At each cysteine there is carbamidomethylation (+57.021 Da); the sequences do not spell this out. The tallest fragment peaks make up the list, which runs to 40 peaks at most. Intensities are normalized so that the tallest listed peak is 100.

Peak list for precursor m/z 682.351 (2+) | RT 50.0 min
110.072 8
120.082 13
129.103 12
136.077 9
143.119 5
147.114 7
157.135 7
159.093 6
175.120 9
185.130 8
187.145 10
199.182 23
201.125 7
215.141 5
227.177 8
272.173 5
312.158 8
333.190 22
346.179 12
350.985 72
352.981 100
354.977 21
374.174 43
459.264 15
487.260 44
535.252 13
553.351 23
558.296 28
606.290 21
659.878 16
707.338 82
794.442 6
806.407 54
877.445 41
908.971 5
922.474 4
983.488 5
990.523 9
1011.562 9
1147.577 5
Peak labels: {"y1 +R": 175.12, "y3 +GT": 333.19, "y5 +SD": 535.25, "y6 +A": 606.29, "y7 +T": 707.34, "y8 +V": 806.41, "y9 +A": 877.45, "y10 +L": 990.52, "b3 +[-17.0265]-QYV": 374.17, "b4 +L": 487.26, "b5 +A": 558.30, "a3": 346.18, "a4": 459.26, "int. LA-CO": 157.14, "int. LA": 185.13, "int. VT": 201.13, "imm(Y)": 136.08}
Suggested sequence: [-17.0265]-QYVLAVTASDGTR (prob. 0.99)
Mods: cyclisation to pyroglutamate on the N-terminus; Monoisotopic mass: 1362.6779 Da; Share of listed intensity explained: 53%; Bond coverage: 8 of 12; Stretches of unproven order: Q1-V3, S9-D10, G11-T12

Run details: The sample originates from Homo sapiens. The peptide ions were fragmented by HCD.